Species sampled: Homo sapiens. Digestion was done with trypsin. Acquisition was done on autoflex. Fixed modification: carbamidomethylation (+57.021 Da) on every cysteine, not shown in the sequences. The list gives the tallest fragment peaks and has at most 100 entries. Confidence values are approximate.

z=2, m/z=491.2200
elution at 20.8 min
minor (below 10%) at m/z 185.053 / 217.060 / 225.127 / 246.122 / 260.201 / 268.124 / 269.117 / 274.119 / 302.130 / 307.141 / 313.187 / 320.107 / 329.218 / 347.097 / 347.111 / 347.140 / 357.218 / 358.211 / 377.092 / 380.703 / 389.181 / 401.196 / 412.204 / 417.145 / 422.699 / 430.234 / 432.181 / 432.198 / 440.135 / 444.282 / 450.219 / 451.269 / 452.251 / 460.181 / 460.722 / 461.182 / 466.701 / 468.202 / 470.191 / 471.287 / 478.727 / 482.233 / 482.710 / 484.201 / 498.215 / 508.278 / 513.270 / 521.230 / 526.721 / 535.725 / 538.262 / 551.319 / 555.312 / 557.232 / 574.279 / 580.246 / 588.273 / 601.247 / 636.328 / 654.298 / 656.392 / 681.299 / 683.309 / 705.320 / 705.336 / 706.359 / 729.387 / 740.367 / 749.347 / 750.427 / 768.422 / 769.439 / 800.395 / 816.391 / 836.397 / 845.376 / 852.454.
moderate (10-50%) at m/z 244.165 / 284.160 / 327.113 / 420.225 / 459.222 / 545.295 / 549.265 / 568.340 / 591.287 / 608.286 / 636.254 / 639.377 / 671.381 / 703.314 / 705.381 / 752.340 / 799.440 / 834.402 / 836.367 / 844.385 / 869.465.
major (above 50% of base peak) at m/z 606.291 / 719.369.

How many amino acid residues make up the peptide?
Number of residues: 8.

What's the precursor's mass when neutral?
980.425 Da, calculated as (m/z − 1.00728) × 2.

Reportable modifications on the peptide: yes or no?
Yes, as follows: oxidation on M1.

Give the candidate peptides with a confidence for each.
M[Oxidation]DLGECLK
Estimated confidence: 99%

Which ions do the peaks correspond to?
606.291 -> y5, 719.369 -> y6, 420.225 -> y3, 834.402 -> y7, 459.222 -> p-CH4SO++, 549.265 -> y4, 588.273 -> y5-H2O, 482.710 -> p-NH3++, 498.215 -> b5-CH4SO, 460.181 -> LGEC internal, 260.201 -> y2, 816.391 -> y7-H2O

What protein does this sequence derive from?
Putative RNA-binding protein Luc7-like 2 (LUC7L2, Q9Y383), residues 54 to 61.

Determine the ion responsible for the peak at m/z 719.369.
The annotation at m/z 719.369 is y6, which stands for the last 6 residues (LGECLK), charge 1+.

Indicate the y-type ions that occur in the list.
y2, y3, y4, y5, y6 and y7.